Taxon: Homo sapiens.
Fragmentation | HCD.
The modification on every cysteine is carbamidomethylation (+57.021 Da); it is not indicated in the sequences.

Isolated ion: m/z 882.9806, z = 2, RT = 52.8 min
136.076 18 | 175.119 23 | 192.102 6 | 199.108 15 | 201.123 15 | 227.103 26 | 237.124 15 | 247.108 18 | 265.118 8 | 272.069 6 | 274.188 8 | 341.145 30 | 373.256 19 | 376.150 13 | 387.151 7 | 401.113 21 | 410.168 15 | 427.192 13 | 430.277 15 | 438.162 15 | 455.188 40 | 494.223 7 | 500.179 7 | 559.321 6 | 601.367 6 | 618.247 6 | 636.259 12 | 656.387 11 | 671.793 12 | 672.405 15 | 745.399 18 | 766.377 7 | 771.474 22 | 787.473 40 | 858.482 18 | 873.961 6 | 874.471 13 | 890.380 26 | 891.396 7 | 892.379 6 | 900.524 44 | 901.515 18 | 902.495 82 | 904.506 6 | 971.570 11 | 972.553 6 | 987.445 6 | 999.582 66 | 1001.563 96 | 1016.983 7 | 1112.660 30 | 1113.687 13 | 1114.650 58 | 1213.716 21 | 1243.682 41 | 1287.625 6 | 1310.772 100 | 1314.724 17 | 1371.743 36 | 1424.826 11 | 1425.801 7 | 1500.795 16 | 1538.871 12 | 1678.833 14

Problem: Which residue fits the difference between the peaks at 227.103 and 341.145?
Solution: The interval measures 114.042 and matches asparagine (N), residue mass 114.043.

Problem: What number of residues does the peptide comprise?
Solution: It has 16 residues.

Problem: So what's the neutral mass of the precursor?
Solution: Taking the proton mass 1.00728 off the m/z and then multiplying by 2 gives 1763.947 Da.

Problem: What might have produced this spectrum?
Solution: PENNPTLVEVLEGVVR (99%)

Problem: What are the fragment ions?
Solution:
mz,ion
175.119,y1
274.188,y2
373.256,y3
430.277,y4
559.321,y5
672.405,y6
771.474,y7
900.524,y8
999.582,y9
1112.660,y10
1213.716,y11
1310.772,y12
1424.826,y13
1538.871,y14
227.103,b2
341.145,b3
455.188,b4
766.377,b7
438.162,b4-NH3
636.259,b6-NH3
199.108,a2
427.192,a4
874.471,prec-NH3^2
Apparently also in the isolation window: YTEGAELVDSVLDVVR, 2+, precursor 882.95. Ions: b2 265.118, y5 601.367, y7 787.473, y8 902.495, y9 1001.563, y10 1114.650, y12 1314.724, y13 1371.743, y14 1500.795